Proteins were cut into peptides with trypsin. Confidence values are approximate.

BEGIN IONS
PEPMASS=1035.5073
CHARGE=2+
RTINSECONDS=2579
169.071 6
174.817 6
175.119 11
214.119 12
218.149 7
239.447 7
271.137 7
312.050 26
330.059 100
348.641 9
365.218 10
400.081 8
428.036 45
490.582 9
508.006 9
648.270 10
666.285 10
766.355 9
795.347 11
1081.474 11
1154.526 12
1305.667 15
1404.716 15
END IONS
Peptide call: NVGEHEVNFQVHSEVFAK, probability 90%
Modifications: none
Theoretical neutral mass: 2068.9967 Da
Mass error: +1.6 ppm
Matched intensity: 30%
Bonds covered: 7 of 17
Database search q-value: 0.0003
Assignments: 214.119 b2; 218.149 y2; 271.137 b3; 365.218 y3; 648.270 b6-H2O; 666.285 b6; 795.347 b14-NH3²⁺; 1154.526 b10; 1305.667 y11; 1404.716 y12